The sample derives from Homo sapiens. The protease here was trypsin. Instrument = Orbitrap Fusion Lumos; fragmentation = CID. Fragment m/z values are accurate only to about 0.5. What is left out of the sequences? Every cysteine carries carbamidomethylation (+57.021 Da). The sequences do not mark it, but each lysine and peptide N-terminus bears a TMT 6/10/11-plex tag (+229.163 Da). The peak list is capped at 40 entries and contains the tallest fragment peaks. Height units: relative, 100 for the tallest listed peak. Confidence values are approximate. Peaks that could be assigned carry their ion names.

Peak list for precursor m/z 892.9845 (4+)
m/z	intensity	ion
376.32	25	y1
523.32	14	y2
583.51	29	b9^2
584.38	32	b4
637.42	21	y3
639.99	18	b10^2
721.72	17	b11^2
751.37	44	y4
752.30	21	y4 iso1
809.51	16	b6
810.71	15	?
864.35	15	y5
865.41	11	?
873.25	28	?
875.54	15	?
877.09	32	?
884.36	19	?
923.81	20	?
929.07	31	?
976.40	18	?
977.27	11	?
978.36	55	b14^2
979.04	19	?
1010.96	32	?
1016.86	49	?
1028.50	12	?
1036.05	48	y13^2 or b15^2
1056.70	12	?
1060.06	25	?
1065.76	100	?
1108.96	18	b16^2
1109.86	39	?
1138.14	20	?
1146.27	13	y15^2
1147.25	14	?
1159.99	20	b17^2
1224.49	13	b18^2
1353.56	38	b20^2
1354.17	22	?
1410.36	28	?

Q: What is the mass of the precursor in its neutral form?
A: That works out to 3567.909 Da: (m/z − 1.00728) × 4.

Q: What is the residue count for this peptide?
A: Length: 25 residues.

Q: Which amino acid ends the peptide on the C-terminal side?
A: Residue: lysine (K).

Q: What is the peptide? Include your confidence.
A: LGLAPQIQDLYGKVDFTEEEINNM[Oxidation]K
Match confidence: 99%